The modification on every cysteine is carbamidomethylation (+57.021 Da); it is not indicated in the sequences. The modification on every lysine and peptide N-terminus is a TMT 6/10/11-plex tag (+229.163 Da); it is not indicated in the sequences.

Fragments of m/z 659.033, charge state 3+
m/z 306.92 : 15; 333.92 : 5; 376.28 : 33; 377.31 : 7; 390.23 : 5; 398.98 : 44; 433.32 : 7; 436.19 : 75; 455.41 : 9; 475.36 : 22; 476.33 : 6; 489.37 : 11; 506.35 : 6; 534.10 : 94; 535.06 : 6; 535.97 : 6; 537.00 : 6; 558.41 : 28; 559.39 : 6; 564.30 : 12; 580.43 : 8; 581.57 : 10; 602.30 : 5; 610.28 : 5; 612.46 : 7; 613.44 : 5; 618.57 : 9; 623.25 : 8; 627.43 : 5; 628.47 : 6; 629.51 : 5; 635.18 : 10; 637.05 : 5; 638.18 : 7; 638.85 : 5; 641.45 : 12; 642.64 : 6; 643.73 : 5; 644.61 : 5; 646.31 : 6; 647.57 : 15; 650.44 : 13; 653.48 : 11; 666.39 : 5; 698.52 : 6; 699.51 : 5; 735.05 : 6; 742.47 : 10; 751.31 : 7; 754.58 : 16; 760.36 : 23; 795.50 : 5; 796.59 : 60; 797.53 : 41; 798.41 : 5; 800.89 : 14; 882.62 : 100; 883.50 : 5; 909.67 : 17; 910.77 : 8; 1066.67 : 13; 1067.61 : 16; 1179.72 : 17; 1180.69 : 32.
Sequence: YLCQSNALPSHVK (confidence 99%)
Explained intensity: 41%
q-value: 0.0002
Precursor neutral mass: 1974.077 Da
Order not shown by the fragments: Y1-L2, Q4-A7, P9-S10
Peak assignments: b7^2+ (534.10); y5 (796.59); y5^2+ (398.98); y1 (376.28); y2 (475.36); y6 (909.67); b8 (1179.72); y3^2+ (306.92); b12^2+ (800.89); b7 (1066.67); parent-18^3+ (653.48); b6-18^2+ or b2-17 (489.37); b8-18^2+ (581.57); y6^2+ (455.41); y6 13C (910.77); y3 (612.46); y1 13C (377.31); y2 13C (476.33); b2 (506.35); b3 (666.39)

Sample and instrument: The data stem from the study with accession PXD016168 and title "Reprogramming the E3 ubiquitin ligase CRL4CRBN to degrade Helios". The sample originates from Homo sapiens. Experimental condition: run type: fraction series; strain: Jurkat; material: cells; health: T-cell acute lymphoblastic leukemia cell line; time: 4 hours; tmt channels: vehicle (DMSO) x3, ALV1 1 µM, ALV2 1 µM; fraction: 20. Proteins were proteolysed with trypsin. Instrument used: Orbitrap Fusion Lumos. Fragmentation used: CID. Fragment tolerance: 0.5 m/z.